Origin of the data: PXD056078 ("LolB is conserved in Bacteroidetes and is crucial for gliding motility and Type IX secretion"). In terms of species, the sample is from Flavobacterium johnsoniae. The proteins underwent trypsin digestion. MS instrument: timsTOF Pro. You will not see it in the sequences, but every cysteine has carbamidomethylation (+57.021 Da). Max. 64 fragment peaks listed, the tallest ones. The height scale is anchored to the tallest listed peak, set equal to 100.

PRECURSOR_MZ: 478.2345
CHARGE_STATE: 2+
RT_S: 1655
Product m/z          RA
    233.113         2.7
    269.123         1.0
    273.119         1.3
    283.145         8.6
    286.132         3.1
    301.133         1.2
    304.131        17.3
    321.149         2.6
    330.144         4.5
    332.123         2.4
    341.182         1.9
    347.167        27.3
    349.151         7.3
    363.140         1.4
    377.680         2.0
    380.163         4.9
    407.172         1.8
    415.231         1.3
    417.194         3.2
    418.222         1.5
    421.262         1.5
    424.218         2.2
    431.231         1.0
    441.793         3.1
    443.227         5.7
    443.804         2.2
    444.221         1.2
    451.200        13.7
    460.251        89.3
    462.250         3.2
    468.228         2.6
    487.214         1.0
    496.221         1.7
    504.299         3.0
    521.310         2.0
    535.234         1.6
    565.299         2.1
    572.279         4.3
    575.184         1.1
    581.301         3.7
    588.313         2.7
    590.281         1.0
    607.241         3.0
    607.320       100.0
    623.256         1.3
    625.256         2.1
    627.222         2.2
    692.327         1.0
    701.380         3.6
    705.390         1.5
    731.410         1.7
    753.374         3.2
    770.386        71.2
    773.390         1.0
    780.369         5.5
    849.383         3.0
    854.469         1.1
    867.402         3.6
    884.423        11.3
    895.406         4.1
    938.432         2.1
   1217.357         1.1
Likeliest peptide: ANYFLGDR
Confidence: 0.99
Modifications: none
Formula: C43H62N12O13
Calculated monoisotopic mass: 954.4559 Da
Precursor mass error: -1.6 ppm
Intensity explained: 70%
Bond coverage: 5 of 7
Species: Flavobacterium johnsoniae
Order not fixed by the main ion series: G6-R8
Peak labels:
| m/z | ion |
|---|---|
| 347.167 | y3 +GDR |
| 460.251 | y4 +L |
| 607.320 | y5 +F |
| 770.386 | y6 +Y |
| 884.423 | y7 +N |
| 349.151 | b3 +ANY |
| 496.221 | b4 +F |
| 273.119 | y2-NH3 |
| 330.144 | y3-NH3 |
| 443.227 | y4-NH3 |
| 867.402 | y7-NH3 |
| 332.123 | b3-NH3 |
| 468.228 | a4 |